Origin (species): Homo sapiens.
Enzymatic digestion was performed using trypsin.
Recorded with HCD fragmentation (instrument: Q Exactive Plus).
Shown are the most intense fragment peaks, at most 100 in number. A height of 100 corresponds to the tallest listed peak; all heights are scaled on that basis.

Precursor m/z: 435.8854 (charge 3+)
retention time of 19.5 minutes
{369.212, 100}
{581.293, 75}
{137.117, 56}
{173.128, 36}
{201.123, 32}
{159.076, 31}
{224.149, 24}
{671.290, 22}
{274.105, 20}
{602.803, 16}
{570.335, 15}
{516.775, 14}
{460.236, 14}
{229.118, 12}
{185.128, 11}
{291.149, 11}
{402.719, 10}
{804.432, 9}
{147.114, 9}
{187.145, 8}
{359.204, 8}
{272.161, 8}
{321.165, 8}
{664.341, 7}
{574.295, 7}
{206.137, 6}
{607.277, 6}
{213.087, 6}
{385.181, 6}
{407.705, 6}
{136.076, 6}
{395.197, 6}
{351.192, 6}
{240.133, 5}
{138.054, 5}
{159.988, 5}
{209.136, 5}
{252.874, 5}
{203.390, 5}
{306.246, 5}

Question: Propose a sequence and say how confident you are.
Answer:
  TGDLDSK(+8)PDPSR(+10)	0.99

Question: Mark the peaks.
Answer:
- y1+ +R(+10), 185.13
- y2+ +S, 272.16
- y3+ +P, 369.21
- y5+ +PD, 581.29
- y5++, 291.15
- y6++ +K(+8), 359.20
- y7+ +S, 804.43
- y7++, 402.72
- y8++ +D, 460.24
- y9++ +L, 516.78
- y10++ +D, 574.30
- y11++ +G, 602.80
- b2+ +TG, 159.08
- b3+ +D, 274.11
- internal DL-CO, 201.12
- internal SK(+8)-H2O, 206.14
- internal PD, 213.09
- internal SK(+8), 224.15
- internal DL, 229.12